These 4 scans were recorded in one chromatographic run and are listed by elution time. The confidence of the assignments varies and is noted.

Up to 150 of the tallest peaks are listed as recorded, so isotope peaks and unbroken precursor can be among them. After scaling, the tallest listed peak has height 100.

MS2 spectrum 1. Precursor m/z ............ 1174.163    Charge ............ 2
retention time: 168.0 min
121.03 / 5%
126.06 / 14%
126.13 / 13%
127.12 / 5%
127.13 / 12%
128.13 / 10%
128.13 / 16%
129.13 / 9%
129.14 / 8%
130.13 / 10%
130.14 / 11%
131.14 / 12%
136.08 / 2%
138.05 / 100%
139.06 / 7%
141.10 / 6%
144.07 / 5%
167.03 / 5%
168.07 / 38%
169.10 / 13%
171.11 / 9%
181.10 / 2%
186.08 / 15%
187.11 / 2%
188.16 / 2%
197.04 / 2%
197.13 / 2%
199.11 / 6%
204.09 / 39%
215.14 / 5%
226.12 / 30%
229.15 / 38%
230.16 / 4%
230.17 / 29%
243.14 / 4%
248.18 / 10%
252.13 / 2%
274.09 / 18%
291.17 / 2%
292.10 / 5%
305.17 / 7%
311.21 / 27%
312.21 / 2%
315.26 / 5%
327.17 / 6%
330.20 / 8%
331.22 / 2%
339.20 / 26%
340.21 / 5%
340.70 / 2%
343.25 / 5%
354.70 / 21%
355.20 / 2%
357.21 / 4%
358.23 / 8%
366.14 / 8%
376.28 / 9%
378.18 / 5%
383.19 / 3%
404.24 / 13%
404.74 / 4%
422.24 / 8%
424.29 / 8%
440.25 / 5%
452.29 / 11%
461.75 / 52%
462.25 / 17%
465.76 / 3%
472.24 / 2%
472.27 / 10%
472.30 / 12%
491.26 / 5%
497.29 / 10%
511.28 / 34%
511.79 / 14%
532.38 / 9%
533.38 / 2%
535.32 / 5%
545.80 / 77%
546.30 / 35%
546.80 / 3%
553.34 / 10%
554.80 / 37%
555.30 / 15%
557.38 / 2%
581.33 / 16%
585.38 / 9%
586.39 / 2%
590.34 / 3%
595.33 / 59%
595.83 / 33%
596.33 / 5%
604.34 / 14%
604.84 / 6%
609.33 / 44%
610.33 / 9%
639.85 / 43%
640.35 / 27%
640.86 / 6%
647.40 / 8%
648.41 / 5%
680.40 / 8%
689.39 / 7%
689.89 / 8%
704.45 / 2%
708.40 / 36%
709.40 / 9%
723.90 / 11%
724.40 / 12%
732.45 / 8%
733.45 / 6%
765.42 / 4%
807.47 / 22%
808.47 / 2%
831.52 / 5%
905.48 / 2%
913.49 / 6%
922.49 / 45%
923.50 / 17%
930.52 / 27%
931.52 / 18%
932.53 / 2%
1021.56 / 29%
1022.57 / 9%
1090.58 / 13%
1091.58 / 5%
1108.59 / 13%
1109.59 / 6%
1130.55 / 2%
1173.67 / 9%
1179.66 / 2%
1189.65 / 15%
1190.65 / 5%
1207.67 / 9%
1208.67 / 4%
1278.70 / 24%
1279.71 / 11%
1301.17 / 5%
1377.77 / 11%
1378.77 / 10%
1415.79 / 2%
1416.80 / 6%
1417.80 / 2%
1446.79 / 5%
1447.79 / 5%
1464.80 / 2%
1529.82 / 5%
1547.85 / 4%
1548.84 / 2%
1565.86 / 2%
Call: [+229.1629]-IELFVGGELIDPADDRK[+229.1629] with an M+2 precursor (prob. 75%); something unlisted (prob. 25%)
Explained peaks: 376.28: y1, 532.38: y2, 647.40: y3, 930.52: y6, 343.25: b1, 472.30: b2, 585.38: b3, 732.45: b4, 831.52: b5, 1415.79: b11, 913.49: y6-NH3, 315.26: a1, 557.38: a3, 704.45: a4, 230.17: whole tag, 126.13: tag reporter, 127.12: tag reporter, 127.13: tag reporter, 128.13: tag reporter, 128.13: tag reporter, 129.13: tag reporter, 129.14: tag reporter, 130.13: tag reporter, 130.14: tag reporter, 131.14: tag reporter, 533.38: y2 13C, 586.39: b3 13C, 648.41: y3 13C, 733.45: b4 13C, 931.52: y6 13C, 932.53: y6 13C2, 1416.80: b11 13C, 1417.80: b11 13C2

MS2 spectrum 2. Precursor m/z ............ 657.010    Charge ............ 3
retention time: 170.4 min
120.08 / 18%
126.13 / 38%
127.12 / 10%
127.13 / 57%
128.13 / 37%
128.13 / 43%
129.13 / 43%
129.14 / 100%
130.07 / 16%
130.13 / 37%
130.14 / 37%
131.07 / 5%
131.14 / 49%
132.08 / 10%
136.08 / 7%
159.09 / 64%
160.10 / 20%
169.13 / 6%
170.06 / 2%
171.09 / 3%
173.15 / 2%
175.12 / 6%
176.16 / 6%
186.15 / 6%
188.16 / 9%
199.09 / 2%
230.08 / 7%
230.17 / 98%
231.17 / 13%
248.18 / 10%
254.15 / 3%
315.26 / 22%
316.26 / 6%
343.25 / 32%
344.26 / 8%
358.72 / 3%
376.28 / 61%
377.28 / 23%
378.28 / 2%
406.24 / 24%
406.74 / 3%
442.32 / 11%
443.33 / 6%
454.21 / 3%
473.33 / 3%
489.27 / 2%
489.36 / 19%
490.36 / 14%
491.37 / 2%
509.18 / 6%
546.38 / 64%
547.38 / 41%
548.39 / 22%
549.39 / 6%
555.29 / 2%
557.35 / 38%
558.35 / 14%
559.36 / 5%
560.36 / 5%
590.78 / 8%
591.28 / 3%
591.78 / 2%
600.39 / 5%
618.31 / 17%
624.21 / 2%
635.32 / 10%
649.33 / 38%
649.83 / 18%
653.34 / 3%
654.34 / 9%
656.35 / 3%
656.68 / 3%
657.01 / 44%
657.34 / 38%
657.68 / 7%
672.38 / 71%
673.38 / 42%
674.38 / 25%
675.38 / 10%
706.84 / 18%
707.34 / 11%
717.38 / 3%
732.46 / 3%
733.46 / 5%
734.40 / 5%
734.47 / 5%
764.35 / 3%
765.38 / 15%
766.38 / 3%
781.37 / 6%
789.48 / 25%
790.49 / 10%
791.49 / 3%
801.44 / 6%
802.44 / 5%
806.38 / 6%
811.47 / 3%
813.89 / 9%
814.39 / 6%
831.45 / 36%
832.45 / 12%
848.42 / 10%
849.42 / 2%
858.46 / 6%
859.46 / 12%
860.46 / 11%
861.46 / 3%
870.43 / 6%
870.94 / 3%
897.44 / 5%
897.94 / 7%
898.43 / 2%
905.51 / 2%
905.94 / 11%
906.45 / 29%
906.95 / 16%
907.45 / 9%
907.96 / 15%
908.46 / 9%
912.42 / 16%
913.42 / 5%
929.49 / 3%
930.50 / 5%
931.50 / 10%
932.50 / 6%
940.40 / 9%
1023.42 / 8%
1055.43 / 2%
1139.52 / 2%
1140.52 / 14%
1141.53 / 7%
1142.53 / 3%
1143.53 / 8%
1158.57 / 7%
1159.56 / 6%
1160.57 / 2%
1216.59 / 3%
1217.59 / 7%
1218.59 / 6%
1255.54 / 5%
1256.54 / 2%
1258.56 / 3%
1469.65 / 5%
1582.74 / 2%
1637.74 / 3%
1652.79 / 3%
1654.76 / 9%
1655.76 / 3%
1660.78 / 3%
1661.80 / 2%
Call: no reliable match

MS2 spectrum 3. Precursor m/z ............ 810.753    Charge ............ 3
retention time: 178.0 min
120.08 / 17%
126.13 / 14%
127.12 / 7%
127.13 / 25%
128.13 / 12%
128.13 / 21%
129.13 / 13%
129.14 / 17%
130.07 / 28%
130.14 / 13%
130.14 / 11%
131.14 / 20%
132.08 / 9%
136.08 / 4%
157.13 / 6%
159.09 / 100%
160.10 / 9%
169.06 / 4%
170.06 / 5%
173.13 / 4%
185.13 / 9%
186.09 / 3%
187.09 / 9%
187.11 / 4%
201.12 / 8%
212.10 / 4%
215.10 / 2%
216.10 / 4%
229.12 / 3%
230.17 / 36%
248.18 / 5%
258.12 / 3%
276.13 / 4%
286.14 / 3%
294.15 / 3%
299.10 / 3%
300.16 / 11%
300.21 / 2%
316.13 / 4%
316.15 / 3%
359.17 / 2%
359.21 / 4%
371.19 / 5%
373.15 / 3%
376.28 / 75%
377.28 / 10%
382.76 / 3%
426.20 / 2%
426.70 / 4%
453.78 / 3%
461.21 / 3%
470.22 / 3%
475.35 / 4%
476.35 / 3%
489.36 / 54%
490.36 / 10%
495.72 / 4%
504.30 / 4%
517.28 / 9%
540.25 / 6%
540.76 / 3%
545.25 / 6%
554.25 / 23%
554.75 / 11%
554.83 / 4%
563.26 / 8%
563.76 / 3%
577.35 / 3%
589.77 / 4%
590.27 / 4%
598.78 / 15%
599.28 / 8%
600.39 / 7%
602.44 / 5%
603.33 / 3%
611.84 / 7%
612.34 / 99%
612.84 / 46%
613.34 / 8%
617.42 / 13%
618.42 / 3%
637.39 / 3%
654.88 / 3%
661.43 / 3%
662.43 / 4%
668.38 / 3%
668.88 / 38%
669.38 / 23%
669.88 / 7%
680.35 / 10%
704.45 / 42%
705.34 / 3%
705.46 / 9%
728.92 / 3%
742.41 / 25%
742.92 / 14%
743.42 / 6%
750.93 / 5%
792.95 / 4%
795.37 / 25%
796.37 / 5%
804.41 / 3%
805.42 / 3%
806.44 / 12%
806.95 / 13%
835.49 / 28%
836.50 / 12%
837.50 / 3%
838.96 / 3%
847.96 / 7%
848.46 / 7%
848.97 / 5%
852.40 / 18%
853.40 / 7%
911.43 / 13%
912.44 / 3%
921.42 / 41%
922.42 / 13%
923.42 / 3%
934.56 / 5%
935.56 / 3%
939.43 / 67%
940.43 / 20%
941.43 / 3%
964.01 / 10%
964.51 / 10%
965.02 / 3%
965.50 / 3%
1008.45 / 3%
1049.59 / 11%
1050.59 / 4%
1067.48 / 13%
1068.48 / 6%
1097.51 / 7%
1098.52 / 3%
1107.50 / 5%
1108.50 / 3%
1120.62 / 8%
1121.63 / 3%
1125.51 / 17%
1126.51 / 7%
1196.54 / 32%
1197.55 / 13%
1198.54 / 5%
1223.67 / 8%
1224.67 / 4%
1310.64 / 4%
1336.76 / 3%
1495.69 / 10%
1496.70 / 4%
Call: [+229.1629]-EGTYDGSWALADVMSQLK[+229.1629] with an M+1 precursor (prob. 99%)
Calculated mass: 2428.2350 Da
Bonds covered: 16 of 17
Explained peaks: 376.28: y1, 489.36: y2, 617.42: y3, 704.45: y4, 835.49: y5, 934.56: y6, 1049.59: y7, 1120.62: y8, 359.21: b1, 517.28: b3, 680.35: b4, 795.37: b5, 852.40: b6, 939.43: b7, 1125.51: b8, 1196.54: b9, 1495.69: b12, 600.39: y3-NH3, 921.42: b7-H2O, 1107.50: b8-H2O, 911.43: a7, 1097.51: a8, 804.41: p-H2O(3+), 157.13: internal-AL-CO, 185.13: internal-AL, 187.11: internal-DV-CO, 215.10: internal-DV, 216.10: internal-SQ, 258.12: internal-WA, 286.14: internal-ADV, 300.16: internal-LAD, 371.19: internal-ALAD, 136.08: Imm-Y, 159.09: Imm-W, 230.17: whole tag, 126.13: tag reporter, 127.12: tag reporter, 127.13: tag reporter, 128.13: tag reporter, 128.13: tag reporter, 129.13: tag reporter, 129.14: tag reporter, 130.14: tag reporter, 130.14: tag reporter, 131.14: tag reporter, 160.10: Imm-W 13C, 377.28: y1 13C, 490.36: y2 13C, 618.42: y3 13C, 705.46: y4 13C, 796.37: b5 13C, 836.50: y5 13C, 837.50: y5 13C2, 853.40: b6 13C, 912.44: a7 13C, 922.42: b7-H2O 13C, 923.42: b7-H2O 13C2, 935.56: y6 13C, 940.43: b7 13C, 941.43: b7 13C2, 1050.59: y7 13C, 1098.52: a8 13C, 1108.50: b8-H2O 13C, 1121.63: y8 13C, 1126.51: b8 13C, 1197.55: b9 13C, 1198.54: b9 13C2, 1496.70: b12 13C

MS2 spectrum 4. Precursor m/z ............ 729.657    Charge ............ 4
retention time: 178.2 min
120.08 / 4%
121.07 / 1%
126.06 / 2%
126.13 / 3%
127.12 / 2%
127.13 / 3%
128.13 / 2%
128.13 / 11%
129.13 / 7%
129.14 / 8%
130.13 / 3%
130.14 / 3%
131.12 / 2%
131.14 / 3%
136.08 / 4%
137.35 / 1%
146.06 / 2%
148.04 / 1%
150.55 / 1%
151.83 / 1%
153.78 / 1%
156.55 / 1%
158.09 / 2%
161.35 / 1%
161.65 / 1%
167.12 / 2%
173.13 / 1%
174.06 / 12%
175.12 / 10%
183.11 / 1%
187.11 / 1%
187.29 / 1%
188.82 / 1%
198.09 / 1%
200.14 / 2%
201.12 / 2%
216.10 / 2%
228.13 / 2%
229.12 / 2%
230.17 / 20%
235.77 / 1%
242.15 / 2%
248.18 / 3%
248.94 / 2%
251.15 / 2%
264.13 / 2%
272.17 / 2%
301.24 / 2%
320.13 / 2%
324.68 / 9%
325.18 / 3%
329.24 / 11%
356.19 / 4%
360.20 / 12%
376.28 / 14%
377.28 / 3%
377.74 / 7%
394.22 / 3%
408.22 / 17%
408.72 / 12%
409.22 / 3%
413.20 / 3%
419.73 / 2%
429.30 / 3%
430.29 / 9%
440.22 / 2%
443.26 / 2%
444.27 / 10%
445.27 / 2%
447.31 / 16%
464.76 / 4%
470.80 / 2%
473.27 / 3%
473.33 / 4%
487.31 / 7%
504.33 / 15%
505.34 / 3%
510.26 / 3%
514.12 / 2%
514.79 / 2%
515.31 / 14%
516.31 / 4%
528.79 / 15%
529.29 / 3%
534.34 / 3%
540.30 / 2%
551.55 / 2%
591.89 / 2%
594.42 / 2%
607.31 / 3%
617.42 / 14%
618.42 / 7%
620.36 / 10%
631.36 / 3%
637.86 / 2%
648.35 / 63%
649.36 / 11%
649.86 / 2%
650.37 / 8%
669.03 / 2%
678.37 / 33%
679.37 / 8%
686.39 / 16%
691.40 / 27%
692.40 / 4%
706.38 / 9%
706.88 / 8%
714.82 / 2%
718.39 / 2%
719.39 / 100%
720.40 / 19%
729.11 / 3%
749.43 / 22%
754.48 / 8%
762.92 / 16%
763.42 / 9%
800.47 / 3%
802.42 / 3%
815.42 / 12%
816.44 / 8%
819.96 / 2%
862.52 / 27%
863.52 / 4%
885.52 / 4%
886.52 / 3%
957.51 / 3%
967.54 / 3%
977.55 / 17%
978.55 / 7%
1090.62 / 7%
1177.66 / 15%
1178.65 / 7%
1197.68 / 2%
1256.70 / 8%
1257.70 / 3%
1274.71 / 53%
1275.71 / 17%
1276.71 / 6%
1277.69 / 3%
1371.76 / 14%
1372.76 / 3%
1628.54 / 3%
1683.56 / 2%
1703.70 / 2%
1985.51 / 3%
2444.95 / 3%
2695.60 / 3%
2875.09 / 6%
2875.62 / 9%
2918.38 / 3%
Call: [+229.1629]-VDAYHLQLQNLLYEVMHLQK[+229.1629] with an M+2 precursor (prob. 99%)
Calculated mass: 2912.5988 Da
Bonds covered: 14 of 19
Explained peaks: 376.28: y1, 504.33: y2, 617.42: y3, 754.48: y4, 377.74: y4(2+), 885.52: y5, 443.26: y5(2+), 329.24: b1, 444.27: b2, 515.31: b3, 678.37: b4, 815.42: b5, 408.22: b5(2+), 464.76: b6(2+), 528.79: b7(2+), 706.38: b10(2+), 762.92: b11(2+), 1371.76: y9-H2O, 686.39: y9-H2O(2+), 301.24: a1, 487.31: a3, 650.37: a4, 356.19: internal-LQN, 136.08: Imm-Y, 230.17: whole tag, 126.13: tag reporter, 127.12: tag reporter, 127.13: tag reporter, 128.13: tag reporter, 128.13: tag reporter, 129.13: tag reporter, 129.14: tag reporter, 130.13: tag reporter, 130.14: tag reporter, 131.14: tag reporter, 377.28: y1 13C, 408.72: b5(2+) 13C, 409.22: b5(2+) 13C2, 445.27: b2 13C, 505.34: y2 13C, 516.31: b3 13C, 529.29: b7(2+) 13C, 618.42: y3 13C, 679.37: b4 13C, 706.88: b10(2+) 13C, 763.42: b11(2+) 13C, 886.52: y5 13C, 1372.76: y9-H2O 13C

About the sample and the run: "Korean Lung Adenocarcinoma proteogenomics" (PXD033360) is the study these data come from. The origin of the sample is Homo sapiens. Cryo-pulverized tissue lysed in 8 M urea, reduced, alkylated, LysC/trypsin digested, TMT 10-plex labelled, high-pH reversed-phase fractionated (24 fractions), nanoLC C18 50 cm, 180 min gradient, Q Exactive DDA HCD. Recorded for this sample: material: lung tissue; clinical group: never-smoker lung adenocarcinoma without EGFR or ALK alteration; extract: tryptic peptides, high-pH reversed-phase fraction, global proteome; fraction: 22. The digestion used trypsin. The peptide ions were fragmented by HCD; the mass spectrometer was Q Exactive.